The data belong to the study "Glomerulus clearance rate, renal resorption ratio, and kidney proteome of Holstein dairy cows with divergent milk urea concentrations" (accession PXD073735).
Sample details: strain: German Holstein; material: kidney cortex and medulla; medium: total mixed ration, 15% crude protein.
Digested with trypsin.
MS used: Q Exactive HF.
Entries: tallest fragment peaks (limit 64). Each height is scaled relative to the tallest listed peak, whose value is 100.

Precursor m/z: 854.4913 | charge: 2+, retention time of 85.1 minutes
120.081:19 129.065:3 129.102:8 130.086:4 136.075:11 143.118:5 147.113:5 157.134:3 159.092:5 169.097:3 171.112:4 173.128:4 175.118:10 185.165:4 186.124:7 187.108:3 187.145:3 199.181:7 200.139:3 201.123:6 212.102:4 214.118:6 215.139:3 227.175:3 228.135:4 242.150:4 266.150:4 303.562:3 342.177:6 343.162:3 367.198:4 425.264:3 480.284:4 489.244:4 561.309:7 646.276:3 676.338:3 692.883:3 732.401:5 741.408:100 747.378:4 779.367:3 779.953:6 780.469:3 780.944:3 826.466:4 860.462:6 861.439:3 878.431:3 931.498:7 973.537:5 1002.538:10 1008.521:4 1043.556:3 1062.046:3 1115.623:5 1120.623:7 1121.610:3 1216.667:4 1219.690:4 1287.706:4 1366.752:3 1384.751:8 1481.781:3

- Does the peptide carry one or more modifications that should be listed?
  No modifications to list.

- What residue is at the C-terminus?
  The residue is arginine (R).

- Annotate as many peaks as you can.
  741.408 is y14(2+); 175.118 is y1; 1002.538 is y9; 1384.751 is y13; 931.498 is y8; 199.181 is a2; 561.309 is y4; 860.462 is y7; 159.092 is imm W; 732.401 is y14-H2O(2+); 1115.623 is y10; 266.150 is internal PPA; 1216.667 is y11; 1287.706 is y12; 747.378 is y6; 480.284 is internal PPATL; 367.198 is internal PPAT; 676.338 is y5; 1366.752 is y13-H2O; 692.883 is y13(2+); 169.097 is internal PA; 215.139 is internal TL; 227.175 is b2; 187.145 is internal TL-CO

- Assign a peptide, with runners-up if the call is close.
  LLPPATLAALADSWLR
Chance of being right: 0.99

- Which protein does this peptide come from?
  Nicotinate-nucleotide pyrophosphorylase [carboxylating] (QPRT, Q3T063), residues 9 to 24.

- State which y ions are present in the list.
  y1, y4, y5, y6, y7, y8, y9, y10, y11, y12, y13 and y14.

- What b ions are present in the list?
  b2.